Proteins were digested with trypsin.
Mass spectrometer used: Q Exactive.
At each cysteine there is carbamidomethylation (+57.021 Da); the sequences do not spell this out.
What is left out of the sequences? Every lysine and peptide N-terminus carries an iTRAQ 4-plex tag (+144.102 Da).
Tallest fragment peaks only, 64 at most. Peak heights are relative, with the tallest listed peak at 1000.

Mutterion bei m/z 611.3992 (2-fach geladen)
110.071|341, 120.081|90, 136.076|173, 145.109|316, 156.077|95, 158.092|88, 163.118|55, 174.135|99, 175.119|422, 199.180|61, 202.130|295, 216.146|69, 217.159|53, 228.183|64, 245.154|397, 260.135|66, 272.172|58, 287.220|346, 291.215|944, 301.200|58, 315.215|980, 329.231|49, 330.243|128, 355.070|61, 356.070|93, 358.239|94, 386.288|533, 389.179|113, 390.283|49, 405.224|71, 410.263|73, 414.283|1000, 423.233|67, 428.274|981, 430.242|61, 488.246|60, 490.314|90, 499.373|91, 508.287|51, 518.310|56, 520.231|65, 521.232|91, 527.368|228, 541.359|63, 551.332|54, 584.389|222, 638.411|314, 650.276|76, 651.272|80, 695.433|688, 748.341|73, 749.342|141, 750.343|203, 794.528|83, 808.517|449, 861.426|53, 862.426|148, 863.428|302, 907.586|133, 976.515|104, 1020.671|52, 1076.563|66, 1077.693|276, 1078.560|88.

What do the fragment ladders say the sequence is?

The precursor, m/z 611.3992 with charge state 2+, has neutral mass 1220.784 Da.

In the y series, reading runs from the C-terminus and begins at water plus a proton (19.018):
y1 291.215: +272.197 = K(+144.10)
y2 428.274: +137.059 = H
y3 541.359: +113.085 = L/I
y4 638.411: +97.052 = P
y5 695.433: +57.022 = G
y6 808.517: +113.084 = L/I
y7 907.586: +99.069 = V
y8 1020.671: +113.085 = L/I
The gap from the last y ion to the whole peptide (MH+) is 201.12, which corresponds to G with the terminal +144.10

b series, reading in from the N-terminus, initial value a proton (1.007):
b1 202.130: +201.123 = G with the terminal +144.10
b2 315.215: +113.085 = L/I
b3 414.283: +99.068 = V
b4 527.368: +113.085 = L/I
b5 584.389: +57.021 = G
b7 794.528: +210.139 = perhaps L/I + P (order unknown)
(MH+ - H2O) less the final b ion: 409.25 = perhaps H + K(+144.10) (order unknown)

Answer: the peptide is GLVLGPIHK, with calculated mass 1220.785 Da. These steps cannot tell L from I.

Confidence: 0.99
Assigned peaks: immonium H 110.071, cleaved tag 145.109, a1 174.135, b1 202.130, a2 287.220, y1 291.215, b2 315.215, a3 386.288, internal GPIH 405.224, y2-H2O 410.263, b3 414.283, y2 428.274, a4 499.373, b4 527.368, y3 541.359, b5 584.389, y4 638.411, y5 695.433, b7 794.528, y6 808.517, y7 907.586, y8 1020.671